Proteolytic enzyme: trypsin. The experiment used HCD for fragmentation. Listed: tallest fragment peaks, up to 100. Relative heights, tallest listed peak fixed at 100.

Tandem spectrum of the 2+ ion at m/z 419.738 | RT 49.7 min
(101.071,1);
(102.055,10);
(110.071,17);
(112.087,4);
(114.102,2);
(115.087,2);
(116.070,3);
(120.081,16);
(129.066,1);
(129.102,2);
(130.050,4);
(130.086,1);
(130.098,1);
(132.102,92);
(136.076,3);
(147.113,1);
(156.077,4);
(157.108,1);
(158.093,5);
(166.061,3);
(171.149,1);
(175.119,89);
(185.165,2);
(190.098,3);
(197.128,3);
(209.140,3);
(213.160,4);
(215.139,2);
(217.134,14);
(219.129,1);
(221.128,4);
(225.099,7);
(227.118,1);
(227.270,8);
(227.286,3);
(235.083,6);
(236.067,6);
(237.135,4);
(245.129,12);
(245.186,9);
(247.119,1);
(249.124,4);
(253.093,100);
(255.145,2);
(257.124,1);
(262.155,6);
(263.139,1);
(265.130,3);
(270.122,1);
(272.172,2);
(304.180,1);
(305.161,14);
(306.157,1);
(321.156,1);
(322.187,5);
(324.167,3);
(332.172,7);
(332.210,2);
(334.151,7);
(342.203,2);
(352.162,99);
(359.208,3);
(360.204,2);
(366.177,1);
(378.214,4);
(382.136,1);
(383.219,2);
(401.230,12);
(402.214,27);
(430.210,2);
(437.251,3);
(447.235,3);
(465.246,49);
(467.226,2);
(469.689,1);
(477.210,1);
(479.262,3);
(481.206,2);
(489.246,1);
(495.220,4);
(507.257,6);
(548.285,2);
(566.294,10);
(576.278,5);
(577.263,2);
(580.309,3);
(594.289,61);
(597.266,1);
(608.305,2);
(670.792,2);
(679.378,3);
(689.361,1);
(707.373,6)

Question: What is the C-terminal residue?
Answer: The residue is leucine or isoleucine (L/I).

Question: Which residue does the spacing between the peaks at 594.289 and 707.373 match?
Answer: Delta = 113.084; match: leucine or isoleucine (L/I) (residue mass 113.084).

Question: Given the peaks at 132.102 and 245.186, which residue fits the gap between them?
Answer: Observed difference: 113.084. Matching residue: leucine or isoleucine (L/I). Residue mass: 113.084.

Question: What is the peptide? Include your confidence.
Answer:
  DHVLELL, probability 0.95

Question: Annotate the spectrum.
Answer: 102.055 (imm(E)), 110.071 (imm(H)), 132.102 (y1), 185.165 (int VL-CO), 209.140 (int HV-CO), 213.160 (int VL), 225.099 (a2), 235.083 (b2-H2O), 237.135 (int HV), 245.186 (y2), 253.093 (b2), 324.167 (a3), 334.151 (b3-H2O), 342.203 (int VLE), 352.162 (b3), 437.251 (a4), 447.235 (b4-H2O), 465.246 (b4), 479.262 (int HVLE), 566.294 (a5), 576.278 (b5-H2O), 594.289 (b5), 679.378 (a6), 689.361 (b6-H2O), 707.373 (b6)

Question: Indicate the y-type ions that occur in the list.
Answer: y1 and y2.

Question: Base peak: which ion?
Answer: m/z 253.093 is identified as b2, representing the first 2 residues (DH), charge 1+.

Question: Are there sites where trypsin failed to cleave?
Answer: Missed sites: 0.

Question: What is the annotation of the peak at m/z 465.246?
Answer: The ion observed at m/z 465.246 is b4. It represents the first 4 residues (DHVL), charge 1+.